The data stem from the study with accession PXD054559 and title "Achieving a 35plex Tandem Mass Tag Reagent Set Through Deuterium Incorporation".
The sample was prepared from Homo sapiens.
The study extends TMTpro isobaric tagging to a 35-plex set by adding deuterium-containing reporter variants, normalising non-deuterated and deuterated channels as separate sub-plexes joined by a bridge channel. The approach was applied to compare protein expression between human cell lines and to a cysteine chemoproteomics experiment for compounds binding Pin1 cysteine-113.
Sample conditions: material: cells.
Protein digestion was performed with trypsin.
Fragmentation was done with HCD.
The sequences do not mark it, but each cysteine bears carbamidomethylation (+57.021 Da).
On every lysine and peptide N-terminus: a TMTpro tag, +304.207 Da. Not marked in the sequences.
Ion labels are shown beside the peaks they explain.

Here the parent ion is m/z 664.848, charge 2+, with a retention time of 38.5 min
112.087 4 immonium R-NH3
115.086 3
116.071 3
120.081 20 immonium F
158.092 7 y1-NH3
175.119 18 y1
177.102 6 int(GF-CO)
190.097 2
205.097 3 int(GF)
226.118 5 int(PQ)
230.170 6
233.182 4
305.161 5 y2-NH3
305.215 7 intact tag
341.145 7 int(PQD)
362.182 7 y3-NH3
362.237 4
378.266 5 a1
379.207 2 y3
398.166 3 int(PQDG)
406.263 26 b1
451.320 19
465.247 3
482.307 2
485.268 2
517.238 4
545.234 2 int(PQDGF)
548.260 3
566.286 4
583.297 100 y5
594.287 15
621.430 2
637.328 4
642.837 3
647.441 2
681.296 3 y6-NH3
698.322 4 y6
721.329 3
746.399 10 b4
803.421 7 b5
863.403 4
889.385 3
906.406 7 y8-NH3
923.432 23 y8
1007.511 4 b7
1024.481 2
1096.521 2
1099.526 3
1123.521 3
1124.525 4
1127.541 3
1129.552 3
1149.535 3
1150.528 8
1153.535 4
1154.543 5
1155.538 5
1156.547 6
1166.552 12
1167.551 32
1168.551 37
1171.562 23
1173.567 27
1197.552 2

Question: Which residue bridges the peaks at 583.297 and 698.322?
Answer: A difference of 115.025 is observed; it matches aspartate (D), residue mass 115.027.

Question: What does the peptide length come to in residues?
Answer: It contains 9 residues.

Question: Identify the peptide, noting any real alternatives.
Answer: TPQDGFGFR (99%)

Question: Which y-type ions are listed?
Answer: y1, y3, y5, y6 and y8.